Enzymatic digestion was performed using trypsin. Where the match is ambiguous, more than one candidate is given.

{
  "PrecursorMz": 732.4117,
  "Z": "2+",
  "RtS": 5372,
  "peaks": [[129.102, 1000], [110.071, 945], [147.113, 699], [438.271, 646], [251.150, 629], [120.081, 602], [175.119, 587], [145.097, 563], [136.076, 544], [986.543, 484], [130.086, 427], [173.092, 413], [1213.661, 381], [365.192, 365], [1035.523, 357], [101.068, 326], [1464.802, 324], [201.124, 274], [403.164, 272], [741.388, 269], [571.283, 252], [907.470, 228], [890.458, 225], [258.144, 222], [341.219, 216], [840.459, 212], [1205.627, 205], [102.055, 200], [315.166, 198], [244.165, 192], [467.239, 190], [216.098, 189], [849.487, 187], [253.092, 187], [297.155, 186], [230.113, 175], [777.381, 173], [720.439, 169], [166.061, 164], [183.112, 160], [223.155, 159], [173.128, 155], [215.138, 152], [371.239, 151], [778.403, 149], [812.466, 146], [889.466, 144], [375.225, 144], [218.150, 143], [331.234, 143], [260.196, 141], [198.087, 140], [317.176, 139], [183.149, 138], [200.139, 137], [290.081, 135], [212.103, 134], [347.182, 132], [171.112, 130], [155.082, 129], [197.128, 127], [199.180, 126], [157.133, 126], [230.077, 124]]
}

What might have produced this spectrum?
LHNIHEVFSVLR
Estimated probability: 0.99
Alternative assignments: none found

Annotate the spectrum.
y1 at 175.12 | y6 at 720.44 | y7 at 849.49 | y8 at 986.54 | y10 at 1213.66 | b2 at 251.15 | b3 at 365.19 | b3-H2O at 347.18 | a2 at 223.16 | immonium E at 102.06 | immonium H at 110.07 | immonium F at 120.08
Probably mixed in: TAGSANALC[Carbamidomethyl]ELVEK (2+, m/z 731.86): y1 at 147.11 | b2 at 173.09 | b3 at 230.11 | y3 at 375.23 | y6 at 777.38 | y7 at 890.46